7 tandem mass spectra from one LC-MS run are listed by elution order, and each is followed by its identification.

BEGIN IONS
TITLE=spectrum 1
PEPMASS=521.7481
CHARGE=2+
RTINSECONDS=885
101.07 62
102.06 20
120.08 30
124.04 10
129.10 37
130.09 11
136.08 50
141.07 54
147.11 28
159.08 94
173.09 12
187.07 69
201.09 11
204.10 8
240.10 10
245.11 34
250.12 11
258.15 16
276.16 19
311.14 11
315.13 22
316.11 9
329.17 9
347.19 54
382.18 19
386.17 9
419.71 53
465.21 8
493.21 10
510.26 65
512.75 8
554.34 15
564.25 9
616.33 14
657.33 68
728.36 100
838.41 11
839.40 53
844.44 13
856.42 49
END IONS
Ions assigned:
Q immonium: 101.07
E immonium: 102.06
F immonium: 120.08
y1-H2O: 129.10
y1-NH3: 130.09
Y immonium: 136.08
y1: 147.11
a2: 159.08
int. AE-CO: 173.09
b2: 187.07
int. AE: 201.09
y2-H2O: 258.15
y2: 276.16
b3: 315.13
y5²⁺: 329.17
y3: 347.19
int. AFY: 382.18
b4: 386.17
y7-H2O²⁺: 419.71
y4: 510.26
y5: 657.33
y6: 728.36
y7-H2O: 838.41
y7-NH3: 839.40
y7: 856.42
First choice: GEQAFYAEK [secure, 99%]
PTMs: none

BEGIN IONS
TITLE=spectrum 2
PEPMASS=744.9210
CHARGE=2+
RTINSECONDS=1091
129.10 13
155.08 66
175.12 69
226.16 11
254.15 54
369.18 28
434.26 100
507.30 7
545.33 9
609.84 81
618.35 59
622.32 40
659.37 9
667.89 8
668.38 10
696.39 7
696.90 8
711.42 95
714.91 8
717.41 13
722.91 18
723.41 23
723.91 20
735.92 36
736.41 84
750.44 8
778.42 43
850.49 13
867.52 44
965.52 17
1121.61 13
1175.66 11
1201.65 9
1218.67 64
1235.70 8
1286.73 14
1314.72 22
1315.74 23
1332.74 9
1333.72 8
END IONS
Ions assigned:
b2: 155.08
y1: 175.12
a3: 226.16
b3: 254.15
int. PGVD: 369.18
y7²⁺: 434.26
b6: 507.30
y11-NH3²⁺: 609.84
y11²⁺: 618.35
b7: 622.32
y12-NH3²⁺: 659.37
y12²⁺: 667.89
y13²⁺: 696.39
y13²⁺+i: 696.90
y6: 711.42
prec-H2O²⁺: 735.92
prec-NH3²⁺: 736.41
b8: 778.42
y7-NH3: 850.49
y7: 867.52
y8-NH3: 965.52
y10-NH3: 1121.61
b12: 1201.65
y11-NH3: 1218.67
y11: 1235.70
a13: 1286.73
b13: 1314.72
b13+i: 1315.74
First choice: PGVPGVDRPPTQLR [secure, 99%]
PTMs: none; Protein match: 2-oxoglutarate ferredoxin oxidoreductase subunit alpha (SAMN02745219_02100, A0A1M6HUB1)

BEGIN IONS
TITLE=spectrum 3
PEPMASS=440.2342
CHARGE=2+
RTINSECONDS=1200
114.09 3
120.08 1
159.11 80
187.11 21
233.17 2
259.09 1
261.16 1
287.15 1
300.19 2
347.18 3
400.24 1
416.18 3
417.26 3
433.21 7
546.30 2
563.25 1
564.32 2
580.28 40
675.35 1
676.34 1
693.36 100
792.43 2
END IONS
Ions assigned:
F immonium: 120.08
a2: 159.11
b2: 187.11
int. LF-CO: 233.17
y2-H2O: 259.09
int. LF: 261.16
b3: 300.19
y5²⁺: 347.18
y3-NH3: 416.18
int. LFR: 417.26
y3: 433.21
int. LFRE: 546.30
y4-NH3: 563.25
y4: 580.28
y5-H2O: 675.35
y5-NH3: 676.34
y5: 693.36
y6: 792.43
First choice: SVLFREE [secure, 98%]
PTMs: none; Protein match: Adenylylsulfate reductase subunit A (SAMN02745219_03058, A0A1M6L506)

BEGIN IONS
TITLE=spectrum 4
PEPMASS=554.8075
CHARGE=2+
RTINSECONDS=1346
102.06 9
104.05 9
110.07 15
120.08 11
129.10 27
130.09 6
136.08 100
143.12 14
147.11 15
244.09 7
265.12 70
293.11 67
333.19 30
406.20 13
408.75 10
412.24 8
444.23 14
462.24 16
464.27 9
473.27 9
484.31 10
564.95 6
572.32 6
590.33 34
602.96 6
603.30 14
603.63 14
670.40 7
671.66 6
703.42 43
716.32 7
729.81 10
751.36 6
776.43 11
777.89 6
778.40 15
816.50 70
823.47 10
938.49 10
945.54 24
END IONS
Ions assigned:
E immonium: 102.06
y1-H2O: 129.10
y1-NH3: 130.09
Y immonium: 136.08
y1: 147.11
a2: 265.12
b2: 293.11
y2: 333.19
b3: 406.20
y6²⁺: 408.75
y3-H2O: 444.23
y3: 462.24
y7-H2O²⁺: 464.27
y7²⁺: 473.27
int. EIIK: 484.31
y4-H2O: 572.32
y4: 590.33
y5: 703.42
b6: 776.43
y6: 816.50
y7: 945.54
First choice: YEIIKEWK [secure, 99%]
PTMs: none

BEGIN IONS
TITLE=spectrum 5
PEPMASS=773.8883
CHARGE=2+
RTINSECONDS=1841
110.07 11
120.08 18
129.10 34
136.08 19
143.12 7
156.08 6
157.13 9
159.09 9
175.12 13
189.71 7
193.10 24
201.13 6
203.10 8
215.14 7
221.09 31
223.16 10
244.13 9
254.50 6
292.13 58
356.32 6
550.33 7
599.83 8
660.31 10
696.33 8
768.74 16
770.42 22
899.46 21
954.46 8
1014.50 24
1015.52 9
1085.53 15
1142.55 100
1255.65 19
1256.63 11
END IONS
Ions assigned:
Y immonium: 136.08
y1: 175.12
a2: 193.10
b2: 221.09
b3: 292.13
y6: 770.42
y7: 899.46
y8: 1014.50
y9: 1085.53
y10: 1142.55
y11: 1255.65
First choice: GYAIGADEGYIYVR [secure, 99%]
PTMs: none; Protein match: NADH-quinone oxidoreductase subunit F (SAMN02745219_02957, A0A1M6KRM0)

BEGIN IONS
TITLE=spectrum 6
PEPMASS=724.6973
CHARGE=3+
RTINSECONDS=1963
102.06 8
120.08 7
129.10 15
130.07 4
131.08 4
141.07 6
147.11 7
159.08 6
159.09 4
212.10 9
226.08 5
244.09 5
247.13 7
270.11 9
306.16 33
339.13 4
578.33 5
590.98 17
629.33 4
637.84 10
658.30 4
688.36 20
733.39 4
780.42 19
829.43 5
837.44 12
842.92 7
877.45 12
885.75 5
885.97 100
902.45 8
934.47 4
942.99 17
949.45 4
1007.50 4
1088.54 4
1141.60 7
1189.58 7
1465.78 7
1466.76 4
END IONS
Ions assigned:
E immonium: 102.06
a2: 131.08
b2-H2O: 141.07
b2: 159.08
int. NP: 212.10
int. EN-H2O: 226.08
int. EN: 244.09
b3-H2O: 270.11
y2: 306.16
y11²⁺: 637.84
y12²⁺: 688.36
y14²⁺: 780.42
y15²⁺: 837.44
y16-NH3²⁺: 877.45
y16²⁺: 885.97
y17-NH3²⁺: 934.47
y17²⁺: 942.99
y18²⁺: 1007.50
First choice: GTENPNLATGEIEVVARDMR [probable, 90%]
PTMs: none; Protein match: Aspartate--tRNA(Asp/Asn) ligase (aspS, A0A1M6IE55)

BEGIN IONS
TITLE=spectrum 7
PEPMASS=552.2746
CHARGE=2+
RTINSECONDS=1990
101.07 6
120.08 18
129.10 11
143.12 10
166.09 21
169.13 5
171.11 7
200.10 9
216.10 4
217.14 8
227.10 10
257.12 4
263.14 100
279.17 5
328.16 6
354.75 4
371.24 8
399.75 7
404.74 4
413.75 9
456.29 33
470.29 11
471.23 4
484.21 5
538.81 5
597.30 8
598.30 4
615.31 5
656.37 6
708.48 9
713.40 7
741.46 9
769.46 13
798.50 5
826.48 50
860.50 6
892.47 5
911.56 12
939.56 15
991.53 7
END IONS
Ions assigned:
Q immonium: 101.07
F immonium: 120.08
y1: 166.09
b2: 200.10
y2: 263.14
b3: 328.16
y4-H2O: 471.23
b5-H2O: 484.21
b6-H2O: 597.30
b6: 615.31
First choice: AQQSSLPEPF [secure, 99%]
PTMs: none; Protein match: Putative adenylylsulfate reductase-associated electron transfer protein QmoB (SAMN02745219_03060, A0A1M6L585)

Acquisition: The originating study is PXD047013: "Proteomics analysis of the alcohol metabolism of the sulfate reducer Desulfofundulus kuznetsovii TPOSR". The sample material stems from Desulfofundulus sp. TPOSR. Recorded for this sample: strain: TPOSR (DSM 110707); genome: GCF_011393055.1; material: cells; time: mid-exponential phase. The protein sample was treated with trypsin for digestion. Fragmentation by HCD; spectra measured on Orbitrap Exploris 480.